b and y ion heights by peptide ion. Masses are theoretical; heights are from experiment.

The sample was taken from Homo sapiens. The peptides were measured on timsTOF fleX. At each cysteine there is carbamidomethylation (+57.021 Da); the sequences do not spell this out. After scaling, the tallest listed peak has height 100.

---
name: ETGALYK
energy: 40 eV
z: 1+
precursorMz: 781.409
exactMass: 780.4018
mz_array: [288.119,310.176,359.156,423.260,472.240,551.319,635.304,652.366]
intensity_array: [83,78,100,57,98,72,83,83]
ann: ["b(3)","y(2)","b(4)","y(3)","b(5)","y(5)","b(6)","y(6)"]

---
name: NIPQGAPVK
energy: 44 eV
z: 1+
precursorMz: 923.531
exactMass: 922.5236
mz_array: [414.271,581.304,678.357,696.404,777.425]
intensity_array: [49,100,75,66,88]
ann: ["y(4)","b(6)","b(7)","y(7)","b(8)"]

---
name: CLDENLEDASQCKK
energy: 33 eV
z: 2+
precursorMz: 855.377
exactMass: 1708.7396
mz_array: [518.192,721.366,965.436,989.388,1275.516,1436.632]
intensity_array: [76,100,83,11,26,60]
ann: ["b(4)","y(6)","y(8)","b(8)","b(11)","y(12)"]

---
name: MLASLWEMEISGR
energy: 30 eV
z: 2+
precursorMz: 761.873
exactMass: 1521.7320
mz_array: [232.140,245.132,316.169,319.172,403.201,432.257,516.285,561.299,692.340,702.364,821.382,831.407,1007.461,1120.546,1204.574,1207.578,1278.615,1291.606]
intensity_array: [57,57,48,43,43,43,48,65,50,69,100,39,92,43,18,40,32,34]
ann: ["y(2)","b(2)","b(3)","y(3)","b(4)","y(4)","b(5)","y(5)","y(6)","b(6)","y(7)","b(7)","y(8)","y(9)","b(10)","y(10)","y(11)","b(11)"]

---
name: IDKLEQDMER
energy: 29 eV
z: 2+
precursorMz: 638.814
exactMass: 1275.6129
mz_array: [470.297,550.229,678.288,727.398,807.330,920.414]
intensity_array: [30,100,47,64,30,26]
ann: ["b(4)","y(4)","y(5)","b(6)","y(6)","y(7)"]

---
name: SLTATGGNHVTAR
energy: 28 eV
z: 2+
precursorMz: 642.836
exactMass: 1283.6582
mz_array: [302.171,347.204,373.208,446.272,531.277,583.331,697.374,702.342,754.395,811.417,839.401,912.465,938.469,983.502,1039.517,1084.549,1110.554]
intensity_array: [61,42,49,97,40,51,73,43,48,100,35,87,39,37,19,8,63]
ann: ["b(3)","y(3)","b(4)","y(4)","b(6)","y(5)","y(6)","b(8)","y(7)","y(8)","b(9)","y(9)","b(10)","y(10)","b(11)","y(11)","b(12)"]

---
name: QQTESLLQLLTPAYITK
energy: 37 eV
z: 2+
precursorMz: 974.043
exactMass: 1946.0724
mz_array: [361.245,692.398,793.445,800.415,906.529,1019.614,1147.672,1255.689,1373.840]
intensity_array: [100,90,100,44,74,60,79,68,61]
ann: ["y(3)","y(6)","y(7)","b(7)","y(8)","y(9)","y(10)","b(11)","y(12)"]

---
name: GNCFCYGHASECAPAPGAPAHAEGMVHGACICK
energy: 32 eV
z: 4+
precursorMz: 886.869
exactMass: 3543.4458
mz_array: [332.102,580.258,639.201,642.232,708.317,722.247,735.326,757.766,806.292,819.371,841.811,883.400,890.337,931.927,954.367,967.445,1015.971,1051.490,1067.382,1235.492,1261.549,1372.101,1514.525]
intensity_array: [39,49,36,19,50,8,52,74,43,64,38,37,55,100,62,48,31,34,23,7,18,7,45]
ann: ["b(3)","y(4)","b(5)","b(11)++","y(6)","b(12)++","y(13)++","b(13)++","b(14)++","y(15)++","b(15)++","y(17)++","b(16)++","y(18)++","b(18)++","y(19)++","y(20)++","y(21)++","b(9)","b(24)++","y(11)","y(27)++","b(13)"]

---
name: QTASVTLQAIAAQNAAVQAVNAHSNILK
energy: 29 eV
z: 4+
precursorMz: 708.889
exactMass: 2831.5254
mz_array: [487.251,487.324,498.285,533.804,574.356,588.299,597.833,647.367,682.886,701.383,711.415,718.404,775.426,782.452,829.441,839.455,874.974,900.479,910.492,967.034,995.563,1002.553,1013.563,1066.582,1066.600,1084.600,1123.124,1194.659,1293.727]
intensity_array: [12,25,40,41,44,35,47,21,58,20,25,40,49,22,30,23,33,42,100,20,27,34,28,30,20,21,30,22,39]
ann: ["b(5)","y(4)","y(9)++","y(10)++","y(5)","b(6)","y(11)++","y(12)++","y(13)++","b(7)","y(6)","y(14)++","y(15)++","y(7)","b(8)","y(16)++","y(17)++","b(9)","y(18)++","y(19)++","y(9)","y(20)++","b(10)","y(21)++","y(10)","b(11)","y(22)++","y(11)","y(12)"]

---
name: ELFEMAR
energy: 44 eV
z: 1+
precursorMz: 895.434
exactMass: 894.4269
mz_array: [246.156,377.197,390.202,519.245,650.285,766.392]
intensity_array: [8,64,95,100,50,54]
ann: ["y(2)","y(3)","b(3)","b(4)","b(5)","y(6)"]

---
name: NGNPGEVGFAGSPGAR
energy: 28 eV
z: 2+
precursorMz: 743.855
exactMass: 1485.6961
mz_array: [487.262,544.284,569.231,615.321,668.300,762.389,819.411,872.390,943.427,1047.522,1104.543,1201.596]
intensity_array: [35,49,33,45,48,56,56,100,69,40,56,58]
ann: ["y(5)","y(6)","b(6)","y(7)","b(7)","y(8)","y(9)","b(9)","b(10)","y(11)","y(12)","y(13)"]

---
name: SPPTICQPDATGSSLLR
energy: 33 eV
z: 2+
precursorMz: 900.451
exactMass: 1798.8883
mz_array: [288.203,496.277,632.373,1016.537,1168.530,1304.626,1417.710]
intensity_array: [9,100,36,16,50,62,60]
ann: ["y(2)","b(5)","y(6)","y(10)","b(11)","y(12)","y(13)"]